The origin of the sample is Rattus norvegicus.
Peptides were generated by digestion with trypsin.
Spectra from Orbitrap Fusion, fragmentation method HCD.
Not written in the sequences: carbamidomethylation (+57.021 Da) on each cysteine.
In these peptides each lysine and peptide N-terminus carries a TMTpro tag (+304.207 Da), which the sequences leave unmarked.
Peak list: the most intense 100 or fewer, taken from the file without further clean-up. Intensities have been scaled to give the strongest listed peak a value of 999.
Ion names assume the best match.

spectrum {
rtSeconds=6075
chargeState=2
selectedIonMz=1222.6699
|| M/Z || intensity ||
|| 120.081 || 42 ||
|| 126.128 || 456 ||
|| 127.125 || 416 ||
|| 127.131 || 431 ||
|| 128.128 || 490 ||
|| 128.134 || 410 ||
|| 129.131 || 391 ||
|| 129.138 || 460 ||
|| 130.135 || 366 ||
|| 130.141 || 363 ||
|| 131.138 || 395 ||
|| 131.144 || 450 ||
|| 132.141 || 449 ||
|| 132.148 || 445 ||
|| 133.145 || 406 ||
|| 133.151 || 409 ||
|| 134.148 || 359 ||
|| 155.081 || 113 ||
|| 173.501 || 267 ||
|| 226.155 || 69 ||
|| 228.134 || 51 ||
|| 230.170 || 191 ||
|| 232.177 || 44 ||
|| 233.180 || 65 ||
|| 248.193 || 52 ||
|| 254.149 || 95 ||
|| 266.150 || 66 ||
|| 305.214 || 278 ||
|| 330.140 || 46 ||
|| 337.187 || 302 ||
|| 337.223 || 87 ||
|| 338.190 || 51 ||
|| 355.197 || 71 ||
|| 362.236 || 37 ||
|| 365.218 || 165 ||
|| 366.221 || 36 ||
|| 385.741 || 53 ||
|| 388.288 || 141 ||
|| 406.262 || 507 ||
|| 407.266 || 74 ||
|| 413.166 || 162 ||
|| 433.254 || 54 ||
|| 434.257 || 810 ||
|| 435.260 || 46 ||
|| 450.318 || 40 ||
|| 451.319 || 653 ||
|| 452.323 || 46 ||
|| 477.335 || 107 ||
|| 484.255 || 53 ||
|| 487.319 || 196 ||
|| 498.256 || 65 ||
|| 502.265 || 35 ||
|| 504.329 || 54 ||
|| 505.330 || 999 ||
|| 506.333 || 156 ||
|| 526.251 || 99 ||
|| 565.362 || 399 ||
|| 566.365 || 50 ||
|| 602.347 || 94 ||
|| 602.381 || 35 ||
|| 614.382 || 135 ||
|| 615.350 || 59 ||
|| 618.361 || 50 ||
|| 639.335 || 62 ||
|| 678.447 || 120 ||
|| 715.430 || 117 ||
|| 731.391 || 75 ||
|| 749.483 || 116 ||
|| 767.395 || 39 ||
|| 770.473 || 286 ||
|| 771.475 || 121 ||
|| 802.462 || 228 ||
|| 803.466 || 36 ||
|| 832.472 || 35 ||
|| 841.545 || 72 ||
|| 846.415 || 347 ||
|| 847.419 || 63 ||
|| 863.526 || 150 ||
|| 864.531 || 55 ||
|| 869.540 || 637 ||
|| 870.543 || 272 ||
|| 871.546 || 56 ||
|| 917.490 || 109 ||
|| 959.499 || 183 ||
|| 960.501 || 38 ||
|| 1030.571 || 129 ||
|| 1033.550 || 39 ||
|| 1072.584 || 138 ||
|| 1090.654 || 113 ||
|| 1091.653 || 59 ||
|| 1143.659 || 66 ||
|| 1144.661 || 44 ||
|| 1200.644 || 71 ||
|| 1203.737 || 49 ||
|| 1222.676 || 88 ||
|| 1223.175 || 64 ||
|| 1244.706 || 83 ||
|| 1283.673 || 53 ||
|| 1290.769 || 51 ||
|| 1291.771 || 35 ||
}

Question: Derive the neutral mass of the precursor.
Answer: Applying (m/z − 1.00728) × 2 yields 2443.325 Da.

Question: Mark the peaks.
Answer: 451.319 y1 +K; 614.382 y2 +Y; 715.430 y3 +T; 802.462 y4 +S; 917.490 y5 +D; 1030.571 y6 +L; 1143.659 y7 +L; 1244.706 y8 +T; 434.257 b1 +E; 602.347 b3 +PA; 731.391 b4 +E; 846.415 b5 +D; 959.499 b6 +I; 1072.584 b7 +L; 1200.644 b8 +Q; 1283.673 b9-H2O; 406.262 a1; 1222.676 precursor^2+; 413.166 int(PAED); 526.251 int(PAEDI); 639.335 int(PAEDIL); 305.214 intact tag; 126.128 tag reporter; 127.125 tag reporter; 127.131 tag reporter; 128.128 tag reporter; 128.134 tag reporter; 129.131 tag reporter; 129.138 tag reporter; 130.135 tag reporter; 130.141 tag reporter; 131.138 tag reporter; 131.144 tag reporter; 132.141 tag reporter; 132.148 tag reporter; 133.145 tag reporter; 133.151 tag reporter; 134.148 tag reporter; 407.266 a1 M+1; 435.260 b1 M+1; 452.323 y1 M+1; 803.466 y4 M+1; 847.419 b5 M+1; 960.501 b6 M+1; 1144.661 y7 M+1; 1223.175 precursor^2+ M+1

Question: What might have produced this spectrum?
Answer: EPAEDILQTLLDSTYK 99%

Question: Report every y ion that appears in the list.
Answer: y1, y2, y3, y4, y5, y6, y7 and y8.

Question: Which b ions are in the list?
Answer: b1, b3, b4, b5, b6, b7 and b8.